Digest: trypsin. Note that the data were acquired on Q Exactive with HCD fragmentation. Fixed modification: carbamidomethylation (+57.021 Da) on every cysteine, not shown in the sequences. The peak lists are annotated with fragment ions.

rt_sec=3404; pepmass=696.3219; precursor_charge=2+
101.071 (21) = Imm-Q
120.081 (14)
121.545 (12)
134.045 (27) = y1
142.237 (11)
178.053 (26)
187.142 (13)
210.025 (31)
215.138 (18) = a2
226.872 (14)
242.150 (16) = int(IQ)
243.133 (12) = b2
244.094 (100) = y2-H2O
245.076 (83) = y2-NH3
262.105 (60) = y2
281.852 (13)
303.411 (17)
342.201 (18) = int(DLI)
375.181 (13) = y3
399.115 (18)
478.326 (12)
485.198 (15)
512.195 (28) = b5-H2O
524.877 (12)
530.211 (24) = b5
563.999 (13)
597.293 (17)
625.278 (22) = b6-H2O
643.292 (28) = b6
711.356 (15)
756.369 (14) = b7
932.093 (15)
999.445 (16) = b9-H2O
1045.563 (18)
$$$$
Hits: {"LEGDDLICTIQD": "99%"}
Mods: only the fixed ones | Chemical formula: C57H94N14O24S | Calculated monoisotopic mass: 1390.6286 Da | Share of listed intensity explained: 63% | Cleavages seen: 7 of 11